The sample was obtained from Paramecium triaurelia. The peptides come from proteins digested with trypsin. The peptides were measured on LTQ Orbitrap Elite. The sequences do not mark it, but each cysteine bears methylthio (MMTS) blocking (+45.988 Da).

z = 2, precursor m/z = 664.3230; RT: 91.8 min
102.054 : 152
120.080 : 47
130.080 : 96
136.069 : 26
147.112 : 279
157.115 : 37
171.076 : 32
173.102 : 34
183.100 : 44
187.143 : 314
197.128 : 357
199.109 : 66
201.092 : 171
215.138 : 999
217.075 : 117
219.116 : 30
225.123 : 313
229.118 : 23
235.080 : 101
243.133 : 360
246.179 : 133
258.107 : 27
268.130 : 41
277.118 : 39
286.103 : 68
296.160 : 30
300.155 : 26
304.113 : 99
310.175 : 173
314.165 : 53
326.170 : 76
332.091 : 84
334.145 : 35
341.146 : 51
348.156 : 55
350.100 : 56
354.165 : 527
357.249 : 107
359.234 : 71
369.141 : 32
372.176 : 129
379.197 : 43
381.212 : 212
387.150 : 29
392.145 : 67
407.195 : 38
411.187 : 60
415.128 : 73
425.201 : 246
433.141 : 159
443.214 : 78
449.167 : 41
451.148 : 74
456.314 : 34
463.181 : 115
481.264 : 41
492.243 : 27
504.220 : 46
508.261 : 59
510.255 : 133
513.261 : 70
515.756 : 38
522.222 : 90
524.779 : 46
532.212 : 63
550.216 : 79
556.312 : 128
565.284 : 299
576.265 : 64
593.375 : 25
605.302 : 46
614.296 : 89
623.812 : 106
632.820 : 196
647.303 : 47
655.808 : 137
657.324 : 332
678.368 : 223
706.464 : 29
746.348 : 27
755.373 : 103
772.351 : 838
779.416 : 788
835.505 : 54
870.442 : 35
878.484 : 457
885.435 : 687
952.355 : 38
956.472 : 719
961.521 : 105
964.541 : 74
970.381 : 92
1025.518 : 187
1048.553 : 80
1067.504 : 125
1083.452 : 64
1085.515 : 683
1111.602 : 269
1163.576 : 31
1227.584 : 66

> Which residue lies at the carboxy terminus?
Lysine, written K.

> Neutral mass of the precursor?
With 1.00728 as the proton mass, (m/z − 1.00728) × 2 = 1326.631 Da.

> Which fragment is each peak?
y1 +K (147.11) | y2 +Y (310.18) | y3 +A (381.21) | y4 +E (510.26) | y5 +F (657.32) | y6 +D (772.35) | y7 +L (885.44) | y8 +A (956.47) | y9 +E (1085.52) | b2 +EL (243.13) | b3 +E (372.18) | b4 +A (443.21) | y4-H2O (492.24) | y9-H2O (1067.50) | b2-H2O (225.12) | b3-H2O (354.17) | b4-H2O (425.20) | a1 (102.05) | a2 (215.14) | parent-NH3++ (655.81) | LD internal (229.12) | FE internal (277.12) | ALD internal (300.16) | FEA internal (348.16) | DFE internal (392.15) | DFEA internal (463.18) | immonium F (120.08)

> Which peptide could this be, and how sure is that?
ELEALDFEAYK, 99%
Probably mixed in: TIFEELHVPIK (2+, m/z 663.38): y3 (357.25) | y5 (593.38) | y6 (706.46) | y7 (835.51) | y8 (964.54)